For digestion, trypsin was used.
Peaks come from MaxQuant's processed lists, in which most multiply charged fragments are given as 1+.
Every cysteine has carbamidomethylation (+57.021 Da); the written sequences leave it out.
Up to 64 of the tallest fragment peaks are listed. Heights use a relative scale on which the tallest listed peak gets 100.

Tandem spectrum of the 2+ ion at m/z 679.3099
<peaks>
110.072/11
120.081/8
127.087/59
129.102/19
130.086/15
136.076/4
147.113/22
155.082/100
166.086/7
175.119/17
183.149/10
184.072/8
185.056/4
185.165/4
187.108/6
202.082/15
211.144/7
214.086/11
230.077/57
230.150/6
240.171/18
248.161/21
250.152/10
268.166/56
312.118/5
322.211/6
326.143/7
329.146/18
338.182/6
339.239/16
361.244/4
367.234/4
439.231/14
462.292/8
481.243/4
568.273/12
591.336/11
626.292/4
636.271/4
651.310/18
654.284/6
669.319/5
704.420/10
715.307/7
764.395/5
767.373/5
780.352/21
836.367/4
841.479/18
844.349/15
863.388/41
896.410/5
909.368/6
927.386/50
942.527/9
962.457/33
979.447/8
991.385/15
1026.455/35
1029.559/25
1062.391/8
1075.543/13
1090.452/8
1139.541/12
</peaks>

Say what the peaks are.
b2 155.08, a2 127.09, b3 268.17, y7-CH4SO 927.39, y8-CH4SO 1026.46, y6-CH4SO 780.35, a3 240.17, y5-CH4SO 651.31, y1 175.12, a4 339.24, y7 991.39, y6 844.35, y3 439.23, y4 568.27, y9-CH4SO 1139.54, b3-H2O 250.15, y8 1090.45, y5 715.31, y2 338.18, b4 367.23, imm. Y 136.08

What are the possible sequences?
GPLVM[Oxidation]EM[Oxidation]ETYR
Assignment confidence: 0.99

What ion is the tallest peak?
Identity of m/z 155.082: b2 - the first 2 residues (GP), charge 1+.